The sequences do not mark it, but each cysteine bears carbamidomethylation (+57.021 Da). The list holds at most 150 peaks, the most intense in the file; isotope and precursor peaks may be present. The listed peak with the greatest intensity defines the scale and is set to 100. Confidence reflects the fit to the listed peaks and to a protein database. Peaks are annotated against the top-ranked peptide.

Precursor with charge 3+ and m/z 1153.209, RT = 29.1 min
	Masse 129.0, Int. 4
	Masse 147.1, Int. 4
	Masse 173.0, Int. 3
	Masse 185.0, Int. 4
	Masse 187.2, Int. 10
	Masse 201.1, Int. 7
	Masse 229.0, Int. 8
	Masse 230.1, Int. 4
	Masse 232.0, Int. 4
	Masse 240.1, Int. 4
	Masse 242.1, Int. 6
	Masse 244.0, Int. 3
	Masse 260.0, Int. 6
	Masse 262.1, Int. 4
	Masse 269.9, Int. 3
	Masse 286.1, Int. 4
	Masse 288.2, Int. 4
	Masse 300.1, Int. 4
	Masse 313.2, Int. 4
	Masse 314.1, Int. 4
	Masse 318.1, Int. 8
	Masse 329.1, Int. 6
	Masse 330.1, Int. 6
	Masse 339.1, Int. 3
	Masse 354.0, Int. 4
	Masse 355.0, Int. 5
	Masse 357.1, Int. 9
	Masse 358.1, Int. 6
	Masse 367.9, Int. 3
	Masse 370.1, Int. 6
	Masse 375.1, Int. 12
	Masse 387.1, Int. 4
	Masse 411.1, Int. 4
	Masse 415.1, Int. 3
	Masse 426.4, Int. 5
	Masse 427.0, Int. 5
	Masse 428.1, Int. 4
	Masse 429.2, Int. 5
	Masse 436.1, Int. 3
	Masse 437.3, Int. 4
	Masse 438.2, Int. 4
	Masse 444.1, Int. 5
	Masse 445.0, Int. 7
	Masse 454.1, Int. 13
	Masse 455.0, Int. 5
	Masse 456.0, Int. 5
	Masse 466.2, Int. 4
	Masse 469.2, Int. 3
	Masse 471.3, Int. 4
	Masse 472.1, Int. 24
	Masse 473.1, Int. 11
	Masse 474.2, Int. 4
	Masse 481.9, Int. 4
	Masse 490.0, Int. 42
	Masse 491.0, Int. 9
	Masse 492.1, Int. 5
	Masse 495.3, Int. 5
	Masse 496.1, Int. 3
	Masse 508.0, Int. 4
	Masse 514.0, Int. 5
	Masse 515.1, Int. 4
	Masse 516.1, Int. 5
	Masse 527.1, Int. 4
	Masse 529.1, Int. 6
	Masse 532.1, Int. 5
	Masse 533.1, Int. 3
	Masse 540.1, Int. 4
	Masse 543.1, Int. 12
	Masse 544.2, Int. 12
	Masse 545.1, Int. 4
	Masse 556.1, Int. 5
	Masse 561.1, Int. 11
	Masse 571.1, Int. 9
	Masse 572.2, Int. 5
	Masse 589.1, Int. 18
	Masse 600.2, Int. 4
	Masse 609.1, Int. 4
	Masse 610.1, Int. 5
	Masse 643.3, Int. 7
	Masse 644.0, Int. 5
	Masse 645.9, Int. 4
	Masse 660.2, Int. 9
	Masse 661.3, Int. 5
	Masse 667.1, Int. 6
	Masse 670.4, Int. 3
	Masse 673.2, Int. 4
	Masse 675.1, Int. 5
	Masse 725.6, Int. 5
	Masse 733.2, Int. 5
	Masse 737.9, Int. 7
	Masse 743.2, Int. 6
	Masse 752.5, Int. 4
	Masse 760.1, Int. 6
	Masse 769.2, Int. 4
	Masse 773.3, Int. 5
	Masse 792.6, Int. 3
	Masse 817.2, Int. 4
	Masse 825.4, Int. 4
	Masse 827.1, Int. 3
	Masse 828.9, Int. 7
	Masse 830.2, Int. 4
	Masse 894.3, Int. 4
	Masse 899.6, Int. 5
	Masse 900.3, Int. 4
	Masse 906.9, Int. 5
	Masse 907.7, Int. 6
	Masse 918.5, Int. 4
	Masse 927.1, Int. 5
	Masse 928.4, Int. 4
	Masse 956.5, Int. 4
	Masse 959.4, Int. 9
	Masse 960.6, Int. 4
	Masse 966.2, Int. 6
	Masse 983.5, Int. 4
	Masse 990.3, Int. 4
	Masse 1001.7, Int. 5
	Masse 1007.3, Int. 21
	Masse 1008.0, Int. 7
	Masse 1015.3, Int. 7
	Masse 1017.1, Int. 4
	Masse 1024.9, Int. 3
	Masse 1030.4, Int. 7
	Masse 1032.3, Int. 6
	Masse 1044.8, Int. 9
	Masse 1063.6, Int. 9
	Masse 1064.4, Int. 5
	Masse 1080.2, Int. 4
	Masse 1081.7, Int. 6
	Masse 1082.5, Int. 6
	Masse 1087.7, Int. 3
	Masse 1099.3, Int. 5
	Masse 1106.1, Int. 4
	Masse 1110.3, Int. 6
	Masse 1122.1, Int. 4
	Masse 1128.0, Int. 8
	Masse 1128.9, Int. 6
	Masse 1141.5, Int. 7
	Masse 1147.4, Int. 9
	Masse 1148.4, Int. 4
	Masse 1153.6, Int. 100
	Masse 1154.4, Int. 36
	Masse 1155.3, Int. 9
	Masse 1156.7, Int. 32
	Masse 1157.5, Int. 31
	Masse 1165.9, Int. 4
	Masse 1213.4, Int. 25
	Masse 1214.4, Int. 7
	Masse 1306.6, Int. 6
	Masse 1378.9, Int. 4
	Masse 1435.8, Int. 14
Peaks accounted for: 147.1: y1, 532.1: y4, 660.2: y5, 773.3: y6, 959.4: y7, 1030.4: y8, 1007.3: y17 2+, 1063.6: y18 2+, 1128.0: y19 2+, 1156.7: y20 2+, 1213.4: y21 2+, 173.0: b2, 260.0: b3, 375.1: b4, 490.0: b5, 589.1: b6, 760.1: b9, 472.1: b5-H2O, 571.1: b6-H2O, 1015.3: b12-H2O, 232.0: a3, 473.1: b5-H2O iso1, 491.0: b5 iso1, 572.2: b6-H2O iso1
Putative IDs:
1. DGSDDVGGGSADLGELSLRPQNDTAAWLQQQEK - confident, 99%
Chemical formula: C143H225N43O57; Explained intensity: 26%; Backbone bonds with an ion: 17 of 32; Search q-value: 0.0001; Protein match: LP18708p (nocte, Q9W2U7); Position in protein: 352-384; Taxon: Drosophila melanogaster; Measured neutral mass: 3456.605 Da; Order taken from the database: D1-G2, S10-D12, S17-A25, Q30-E32

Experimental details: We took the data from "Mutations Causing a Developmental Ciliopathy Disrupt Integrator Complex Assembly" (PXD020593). Species listed for the study: Drosophila melanogaster and Homo sapiens. Experimental condition: strain: S2. The protease here was trypsin. Instrument of acquisition: Orbitrap Fusion. Expect fragment mass errors of up to 0.5 m/z.